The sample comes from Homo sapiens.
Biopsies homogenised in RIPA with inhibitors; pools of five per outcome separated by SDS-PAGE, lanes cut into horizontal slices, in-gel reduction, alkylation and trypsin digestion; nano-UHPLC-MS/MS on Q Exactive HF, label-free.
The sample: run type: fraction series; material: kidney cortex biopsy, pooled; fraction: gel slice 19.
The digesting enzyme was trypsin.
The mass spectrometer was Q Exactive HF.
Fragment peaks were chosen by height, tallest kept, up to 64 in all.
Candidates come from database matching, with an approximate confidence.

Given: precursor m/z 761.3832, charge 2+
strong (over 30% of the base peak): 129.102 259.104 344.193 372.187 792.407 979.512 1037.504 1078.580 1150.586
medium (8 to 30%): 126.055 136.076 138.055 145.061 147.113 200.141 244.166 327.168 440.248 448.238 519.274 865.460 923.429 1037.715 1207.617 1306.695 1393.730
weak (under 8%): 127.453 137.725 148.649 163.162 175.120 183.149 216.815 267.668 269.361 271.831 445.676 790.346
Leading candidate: SGNIINMSSVAS[+27.9949]SVK
Assignment confidence: 45%
Other candidates: SGNIINMSSVASS[+27.9949]VK 45%
Protein: Dehydrogenase/reductase SDR family member 6 (BDH2, Q9BUT1); Location: 125-139; Species: Homo sapiens; Neutral mass: 1520.752 Da
Assignments (top candidate): 129.102 is y1-H2O, 145.061 is b2, 147.113 is y1, 259.104 is b3, 344.193 is y7-H2O++, 372.187 is b4, 448.238 is y4, 519.274 is y5, 792.407 is y8, 1037.504 is y10, 1150.586 is y11